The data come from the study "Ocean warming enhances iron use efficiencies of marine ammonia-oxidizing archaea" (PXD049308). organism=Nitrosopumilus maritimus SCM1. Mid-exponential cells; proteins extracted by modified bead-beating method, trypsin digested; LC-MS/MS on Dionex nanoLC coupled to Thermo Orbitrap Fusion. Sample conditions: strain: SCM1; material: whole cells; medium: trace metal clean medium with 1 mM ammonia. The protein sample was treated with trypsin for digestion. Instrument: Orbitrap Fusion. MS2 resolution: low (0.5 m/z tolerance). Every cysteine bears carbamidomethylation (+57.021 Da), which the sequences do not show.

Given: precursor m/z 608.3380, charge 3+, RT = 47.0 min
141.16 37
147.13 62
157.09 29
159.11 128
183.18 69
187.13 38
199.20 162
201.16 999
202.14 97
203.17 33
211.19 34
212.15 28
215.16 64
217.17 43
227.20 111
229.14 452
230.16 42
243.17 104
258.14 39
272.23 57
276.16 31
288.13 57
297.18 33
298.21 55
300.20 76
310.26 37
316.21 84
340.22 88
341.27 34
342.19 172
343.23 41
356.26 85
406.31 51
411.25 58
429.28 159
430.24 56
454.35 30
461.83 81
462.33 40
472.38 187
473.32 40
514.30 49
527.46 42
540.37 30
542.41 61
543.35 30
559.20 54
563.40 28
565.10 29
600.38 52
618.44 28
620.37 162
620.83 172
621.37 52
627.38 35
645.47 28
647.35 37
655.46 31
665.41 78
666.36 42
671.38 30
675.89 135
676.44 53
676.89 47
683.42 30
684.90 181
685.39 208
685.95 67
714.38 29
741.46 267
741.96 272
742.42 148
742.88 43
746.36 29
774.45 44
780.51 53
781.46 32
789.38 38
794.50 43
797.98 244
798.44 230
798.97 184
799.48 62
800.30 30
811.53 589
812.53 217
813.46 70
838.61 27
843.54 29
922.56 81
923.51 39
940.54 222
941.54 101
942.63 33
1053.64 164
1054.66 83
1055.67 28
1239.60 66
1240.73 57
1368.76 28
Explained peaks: 147.13: y1, 276.16: y2, 472.38: y4, 600.38: y5, 714.38: y6, 811.53: y7, 406.31: y7^2, 940.54: y8, 1053.64: y9, 527.46: y9^2, 620.83: y10^2, 1368.76: y11, 684.90: y11^2, 741.46: y12^2, 797.98: y13^2, 229.14: b2, 342.19: b3, 774.45: b13^2, 258.14: y2-H2O, 454.35: y4-H2O, 794.50: y7-NH3, 922.56: y8-H2O, 461.83: y8-H2O^2, 211.19: b2-H2O, 201.16: a2, 159.11: Imm-W, 473.32: y4 13C, 812.53: y7 13C, 941.54: y8 13C, 1054.66: y9 13C
Leading candidate: DLLLEWLEPNKPVEK, 99%
Mods: none
Formula: C85H135N19O25
Error: +2.5 ppm
Share of listed intensity explained: 51%
Cleavages seen: 12 of 14
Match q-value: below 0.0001
Protein: DUF4352 domain-containing protein (Nmar_0789, A9A5H4)
Location: 111-125
Observed mass: 1821.992 Da
Residues whose order the peaks leave open: D1-L2, P12-V13